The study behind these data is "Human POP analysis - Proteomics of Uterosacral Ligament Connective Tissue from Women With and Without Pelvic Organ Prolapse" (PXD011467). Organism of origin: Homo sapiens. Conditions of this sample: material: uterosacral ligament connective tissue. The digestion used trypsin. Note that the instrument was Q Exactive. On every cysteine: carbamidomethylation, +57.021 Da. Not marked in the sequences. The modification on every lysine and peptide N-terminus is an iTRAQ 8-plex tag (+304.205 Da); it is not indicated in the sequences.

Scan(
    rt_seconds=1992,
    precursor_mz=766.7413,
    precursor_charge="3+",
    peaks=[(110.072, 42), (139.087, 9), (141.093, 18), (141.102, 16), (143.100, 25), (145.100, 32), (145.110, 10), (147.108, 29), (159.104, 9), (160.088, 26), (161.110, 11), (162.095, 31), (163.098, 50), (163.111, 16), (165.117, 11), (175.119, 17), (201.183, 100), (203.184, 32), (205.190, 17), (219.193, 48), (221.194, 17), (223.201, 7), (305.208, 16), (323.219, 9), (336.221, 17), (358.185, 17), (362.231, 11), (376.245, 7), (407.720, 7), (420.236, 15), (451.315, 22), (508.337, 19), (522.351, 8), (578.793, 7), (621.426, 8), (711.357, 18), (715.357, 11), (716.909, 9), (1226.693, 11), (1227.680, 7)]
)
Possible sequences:
1) GSFDISCDKDNK	0.90
PTMs: only the fixed ones | Monoisotopic mass: 2297.2090 Da | Precursor mass error: -3.0 ppm | Matched intensity: 6% | Bond coverage: 3 of 11 | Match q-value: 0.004 | Protein match: Cathelicidin antimicrobial peptide (CAMP, P49913) | Protein positions: 119-130 | Taxon: Homo sapiens | Neutral mass: 2297.202 Da | Order not fixed by the main ion series: S2-D4, I5-N11
Ions assigned:
451.315 → y(1)
362.231 → b(1)
711.357 → b(4)